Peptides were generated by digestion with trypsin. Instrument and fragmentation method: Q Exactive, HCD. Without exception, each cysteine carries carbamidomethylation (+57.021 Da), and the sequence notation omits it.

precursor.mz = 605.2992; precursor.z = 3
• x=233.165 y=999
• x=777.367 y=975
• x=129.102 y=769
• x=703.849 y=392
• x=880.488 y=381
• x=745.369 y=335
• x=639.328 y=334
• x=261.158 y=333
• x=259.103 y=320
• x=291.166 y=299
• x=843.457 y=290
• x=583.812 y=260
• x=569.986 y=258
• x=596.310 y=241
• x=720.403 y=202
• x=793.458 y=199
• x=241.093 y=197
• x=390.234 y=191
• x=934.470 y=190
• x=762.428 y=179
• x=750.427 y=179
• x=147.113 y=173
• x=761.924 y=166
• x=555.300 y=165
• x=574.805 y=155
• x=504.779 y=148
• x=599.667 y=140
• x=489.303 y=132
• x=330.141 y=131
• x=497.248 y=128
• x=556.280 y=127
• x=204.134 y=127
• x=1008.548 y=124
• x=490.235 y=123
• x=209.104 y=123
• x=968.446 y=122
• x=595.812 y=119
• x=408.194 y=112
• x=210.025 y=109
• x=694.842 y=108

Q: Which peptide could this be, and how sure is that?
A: FIM[Oxidation]ESGAKGCEVVVSGK
Confidence: very strong

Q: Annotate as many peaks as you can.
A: 147.11 (y1); 204.13 (y2); 291.17 (y3); 390.23 (y4); 489.30 (y5); 934.47 (y9); 595.81 (y12^2); 639.33 (y13^2); 703.85 (y14^2); 777.37 (y15^2); 261.16 (b2); 408.19 (b3); 129.10 (y1-H2O); 694.84 (y14-H2O^2); 745.37 (y15-CH4SO^2); 233.17 (a2)

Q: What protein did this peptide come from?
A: Small ribosomal subunit protein uS3 (RPS3, P23396), residues 125 to 141.